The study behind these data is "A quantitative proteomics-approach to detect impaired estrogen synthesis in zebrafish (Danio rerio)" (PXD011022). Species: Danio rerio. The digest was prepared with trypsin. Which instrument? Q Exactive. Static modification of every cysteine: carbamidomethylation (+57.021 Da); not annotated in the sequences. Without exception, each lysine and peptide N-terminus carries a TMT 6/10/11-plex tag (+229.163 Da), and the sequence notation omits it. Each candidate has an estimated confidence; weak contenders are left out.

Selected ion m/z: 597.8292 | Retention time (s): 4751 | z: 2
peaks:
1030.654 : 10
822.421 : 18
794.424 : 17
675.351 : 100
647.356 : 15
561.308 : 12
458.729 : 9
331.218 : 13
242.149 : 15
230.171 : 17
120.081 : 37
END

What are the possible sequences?
TTENFLQL
Probability correct: 98%
Alternatives: none found

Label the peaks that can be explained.
imm. F (120.081); whole tag (230.171); y2-H2O (242.149); b1 (331.218); b3 (561.308); a4 (647.356); b4 (675.351); a5 (794.424); b5 (822.421)

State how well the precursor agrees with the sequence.
Error in ppm: -4.7 (calculated m/z 597.8320).

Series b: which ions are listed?
b1, b3, b4 and b5.